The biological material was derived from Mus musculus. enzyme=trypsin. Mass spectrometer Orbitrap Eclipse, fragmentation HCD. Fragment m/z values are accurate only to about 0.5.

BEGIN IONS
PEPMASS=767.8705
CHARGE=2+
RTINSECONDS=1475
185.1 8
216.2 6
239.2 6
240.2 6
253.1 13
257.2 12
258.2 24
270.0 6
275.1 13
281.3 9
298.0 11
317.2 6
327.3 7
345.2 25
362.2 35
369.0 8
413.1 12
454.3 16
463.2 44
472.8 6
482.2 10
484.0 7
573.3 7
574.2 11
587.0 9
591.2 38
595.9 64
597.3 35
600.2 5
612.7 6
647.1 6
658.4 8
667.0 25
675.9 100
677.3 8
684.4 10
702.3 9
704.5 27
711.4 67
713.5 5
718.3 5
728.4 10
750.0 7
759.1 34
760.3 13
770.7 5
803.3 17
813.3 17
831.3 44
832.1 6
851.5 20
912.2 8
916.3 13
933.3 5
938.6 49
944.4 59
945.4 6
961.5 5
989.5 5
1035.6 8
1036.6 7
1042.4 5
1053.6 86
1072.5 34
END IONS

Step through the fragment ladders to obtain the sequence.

The precursor at m/z 767.8705, charge 2+, has a neutral mass of 1533.726 Da.

y-ion series, C-terminus onward, starting at 19.018 (water plus a proton):
y2 275.1: +256.1 = tentatively K/Q + K/Q
y3 362.2: +87.1 = S
y4 463.2: +101.0 = T
y5 591.2: +128.0 = K/Q
y6 704.5: +113.3 = L/I
y7 851.5: +147.0 = F
y8 938.6: +87.1 = S
y9 1053.6: +115.0 = D
Difference between MH+ and the last y ion: 481.1 = an unread stretch

In the b series, reading runs from the N-terminus and begins at a proton (1.007):
b2 185.1: +184.1 = a gap that fits A + L/I, or P + S (order open)
b3 345.2: +160.1 = C(+57.02)
b4 482.2: +137.0 = H
b5 597.3: +115.1 = D
b6 684.4: +87.1 = S
b7 831.3: +146.9 = F
b8 944.4: +113.1 = L/I
b9 1072.5: +128.1 = K/Q

Sequence with mass gaps: [184.1]C[+57.0215]HDSFL(K/Q)TS[256.1]. L stands for leucine or isoleucine, which have the same mass.

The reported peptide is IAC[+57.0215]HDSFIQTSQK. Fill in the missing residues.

The gap of 184.1 is IA, calculated 184.121.
The gap of 256.1 is QK, calculated 256.154.
Its calculated mass is 1533.725 Da, and the precursor gives 1533.726.

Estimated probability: 99%
What each peak is:
m/z 185.1: b2
m/z 257.2: y2-H2O
m/z 258.2: y2-NH3
m/z 275.1: y2
m/z 317.2: a3
m/z 327.3: b3-H2O
m/z 345.2: b3
m/z 362.2: y3
m/z 454.3: a4
m/z 463.2: y4
m/z 482.2: b4
m/z 573.3: y5-H2O
m/z 574.2: y5-NH3
m/z 591.2: y5
m/z 595.9: y10^2
m/z 597.3: b5
m/z 667.0: y11-H2O^2
m/z 675.9: y11^2
m/z 684.4: b6
m/z 704.5: y6
m/z 711.4: y12^2
m/z 759.1: precursor-H2O^2
m/z 813.3: b7-H2O
m/z 831.3: b7
m/z 832.1: b7 isotope
m/z 851.5: y7
m/z 938.6: y8
m/z 944.4: b8
m/z 945.4: b8 isotope
m/z 1035.6: y9-H2O
m/z 1053.6: y9
m/z 1072.5: b9